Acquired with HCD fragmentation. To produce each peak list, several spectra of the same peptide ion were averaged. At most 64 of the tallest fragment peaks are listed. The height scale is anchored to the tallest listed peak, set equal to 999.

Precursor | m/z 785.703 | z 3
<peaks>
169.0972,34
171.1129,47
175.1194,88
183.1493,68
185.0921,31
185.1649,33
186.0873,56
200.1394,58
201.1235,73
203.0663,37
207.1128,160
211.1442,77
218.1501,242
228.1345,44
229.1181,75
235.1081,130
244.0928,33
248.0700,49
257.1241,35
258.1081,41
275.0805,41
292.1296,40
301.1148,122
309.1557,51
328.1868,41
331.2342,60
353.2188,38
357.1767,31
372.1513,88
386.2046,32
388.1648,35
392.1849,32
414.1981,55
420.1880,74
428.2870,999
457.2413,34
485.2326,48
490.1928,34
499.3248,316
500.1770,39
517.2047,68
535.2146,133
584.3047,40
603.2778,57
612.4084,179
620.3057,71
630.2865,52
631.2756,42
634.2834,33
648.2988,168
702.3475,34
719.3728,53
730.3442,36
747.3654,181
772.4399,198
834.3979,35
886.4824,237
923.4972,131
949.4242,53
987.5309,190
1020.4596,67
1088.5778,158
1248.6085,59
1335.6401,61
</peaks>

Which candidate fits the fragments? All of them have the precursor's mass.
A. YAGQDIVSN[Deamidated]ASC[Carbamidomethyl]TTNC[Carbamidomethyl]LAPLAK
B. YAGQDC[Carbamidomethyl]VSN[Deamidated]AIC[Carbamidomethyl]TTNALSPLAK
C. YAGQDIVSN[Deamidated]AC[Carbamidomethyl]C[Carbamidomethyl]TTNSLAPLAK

A; YAGQDIVSN[Deamidated]ASC[Carbamidomethyl]TTNC[Carbamidomethyl]LAPLAK. Per candidate, the matched b and y ions number 20 for A, 7 for B and 15 for C.

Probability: 99%
Marked peaks: y4 (428.29), y5 (499.32), y2 (218.15), y8 (886.48), y7 (772.44), y9 (987.53), b7 (747.37), y6 (612.41), b6 (648.30), a2 (207.11), y10 (1088.58), b5 (535.21), b2 (235.11), internal GQD (301.11), internal AGQD (372.15), internal PL (211.14), internal DI (229.12), b4 (420.19), y2-NH3 (201.12), a6 (620.31), b5-H2O (517.20), internal PL-CO (183.15), b10 (1020.46), y12 (1335.64), y3 (331.23), y11 (1248.61), y2-H2O (200.14), internal GQ (186.09), internal GQDI (414.20), b9 (949.42), a7 (719.37), b6-H2O (630.29), internal SC[Carbamidomethyl] (248.07), b6-NH3 (631.28), internal NC[Carbamidomethyl] (275.08), internal DIV (328.19), b3 (292.13), internal APLA (353.22), internal SN[Deamidated] (203.07), b7-NH3 (730.34), internal AGQ (257.12), internal NC[Carbamidomethyl]L (388.16), b8 (834.40), internal AP (169.10), internal QD (244.09), internal QDI (357.18)